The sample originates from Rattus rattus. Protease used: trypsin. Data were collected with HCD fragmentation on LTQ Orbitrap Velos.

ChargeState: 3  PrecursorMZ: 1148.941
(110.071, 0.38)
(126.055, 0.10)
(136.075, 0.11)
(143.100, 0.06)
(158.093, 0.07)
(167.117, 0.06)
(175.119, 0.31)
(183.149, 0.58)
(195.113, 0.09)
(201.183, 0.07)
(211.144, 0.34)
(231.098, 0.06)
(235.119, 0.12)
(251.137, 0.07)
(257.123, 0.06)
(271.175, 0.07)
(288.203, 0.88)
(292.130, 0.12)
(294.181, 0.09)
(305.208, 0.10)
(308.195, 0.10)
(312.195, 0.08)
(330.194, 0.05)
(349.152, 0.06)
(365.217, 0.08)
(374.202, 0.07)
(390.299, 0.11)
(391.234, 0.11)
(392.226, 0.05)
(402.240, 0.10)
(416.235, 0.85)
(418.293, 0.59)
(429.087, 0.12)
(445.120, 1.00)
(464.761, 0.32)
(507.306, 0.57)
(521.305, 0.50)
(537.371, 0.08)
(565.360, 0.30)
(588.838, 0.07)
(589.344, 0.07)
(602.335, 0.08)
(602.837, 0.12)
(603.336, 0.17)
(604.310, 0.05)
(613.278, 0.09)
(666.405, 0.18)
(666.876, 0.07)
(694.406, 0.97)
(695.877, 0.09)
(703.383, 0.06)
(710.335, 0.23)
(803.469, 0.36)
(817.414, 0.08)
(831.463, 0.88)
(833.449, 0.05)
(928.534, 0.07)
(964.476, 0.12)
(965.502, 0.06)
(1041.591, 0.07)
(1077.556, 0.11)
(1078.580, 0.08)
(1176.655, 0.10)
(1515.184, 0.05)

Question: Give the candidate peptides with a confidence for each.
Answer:
1. [+304.2054]-LFEHPLYQGAVPPLTEGDVLFNVNSDIR (99%)

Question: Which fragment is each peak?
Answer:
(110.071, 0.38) [imm(H)]
(126.055, 0.10) [?]
(136.075, 0.11) [imm(Y)]
(143.100, 0.06) [?]
(158.093, 0.07) [y1-NH3]
(167.117, 0.06) [PP-CO internal]
(175.119, 0.31) [y1]
(183.149, 0.58) [PL-CO internal]
(195.113, 0.09) [PP internal]
(201.183, 0.07) [?]
(211.144, 0.34) [PL internal]
(231.098, 0.06) [TE internal]
(235.119, 0.12) [HP internal]
(251.137, 0.07) [?]
(257.123, 0.06) [QGA internal]
(271.175, 0.07) [y2-NH3]
(288.203, 0.88) [y2]
(292.130, 0.12) [YQ internal]
(294.181, 0.09) [VPP internal]
(305.208, 0.10) [whole tag]
(308.195, 0.10) [PPL internal]
(312.195, 0.08) [PLT internal]
(330.194, 0.05) [?]
(349.152, 0.06) [YQG internal]
(365.217, 0.08) [AVPP internal]
(374.202, 0.07) [PLY internal]
(390.299, 0.11) [a1]
(391.234, 0.11) [?]
(392.226, 0.05) [?]
(402.240, 0.10) [?]
(416.235, 0.85) [b4 2+]
(418.293, 0.59) [b1]
(429.087, 0.12) [?]
(445.120, 1.00) [?]
(464.761, 0.32) [b5 2+]
(507.306, 0.57) [?]
(521.305, 0.50) [b6 2+]
(537.371, 0.08) [a2]
(565.360, 0.30) [b2]
(588.838, 0.07) [y10 2+]
(589.344, 0.07) [y10 2+ 13C]
(602.335, 0.08) [?]
(602.837, 0.12) [b7 2+]
(603.336, 0.17) [b7 2+ 13C]
(604.310, 0.05) [y5]
(613.278, 0.09) [PLTEGD internal]
(666.405, 0.18) [a3]
(666.876, 0.07) [b8 2+]
(694.406, 0.97) [b3]
(695.877, 0.09) [?]
(703.383, 0.06) [y6]
(710.335, 0.23) [?]
(803.469, 0.36) [a4]
(817.414, 0.08) [y7]
(831.463, 0.88) [b4]
(833.449, 0.05) [?]
(928.534, 0.07) [b5]
(964.476, 0.12) [y8]
(965.502, 0.06) [?]
(1041.591, 0.07) [b6]
(1077.556, 0.11) [y9]
(1078.580, 0.08) [?]
(1176.655, 0.10) [y10]
(1515.184, 0.05) [?]

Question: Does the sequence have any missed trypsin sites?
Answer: There are none.